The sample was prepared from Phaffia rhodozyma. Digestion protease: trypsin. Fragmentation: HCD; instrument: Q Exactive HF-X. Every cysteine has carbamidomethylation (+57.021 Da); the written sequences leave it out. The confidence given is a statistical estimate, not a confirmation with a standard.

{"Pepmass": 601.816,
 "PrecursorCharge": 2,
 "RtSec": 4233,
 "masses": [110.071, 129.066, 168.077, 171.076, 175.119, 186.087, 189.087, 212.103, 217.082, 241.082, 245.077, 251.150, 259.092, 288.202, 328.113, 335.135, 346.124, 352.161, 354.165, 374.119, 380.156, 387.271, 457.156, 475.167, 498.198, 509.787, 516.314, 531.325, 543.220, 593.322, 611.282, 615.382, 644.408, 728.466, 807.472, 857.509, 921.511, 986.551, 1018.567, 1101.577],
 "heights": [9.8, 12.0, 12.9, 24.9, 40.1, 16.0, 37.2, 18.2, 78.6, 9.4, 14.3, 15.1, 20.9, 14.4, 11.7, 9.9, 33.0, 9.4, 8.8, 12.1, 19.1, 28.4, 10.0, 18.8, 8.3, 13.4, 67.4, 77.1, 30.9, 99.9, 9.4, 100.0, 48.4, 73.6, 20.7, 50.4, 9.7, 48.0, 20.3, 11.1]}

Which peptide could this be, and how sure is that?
{"TDEELVEVIR": "confident, 99%"}

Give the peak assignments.
175.119 is y1, 189.087 is a2, 217.082 is b2, 241.082 is internal EE-H2O, 245.077 is internal DE, 259.092 is internal EE, 288.202 is y2, 328.113 is b3-H2O, 346.124 is b3, 374.119 is internal DEE, 387.271 is y3, 457.156 is b4-H2O, 475.167 is b4, 516.314 is y4, 615.382 is y5, 728.466 is y6, 857.509 is y7, 986.551 is y8, 1101.577 is y9
Likely also present: QGPNYIGSLVR [z=2] - 186.087 is b2, 531.325 is y5, 644.408 is y6, 807.472 is y7, 921.511 is y8, 1018.567 is y9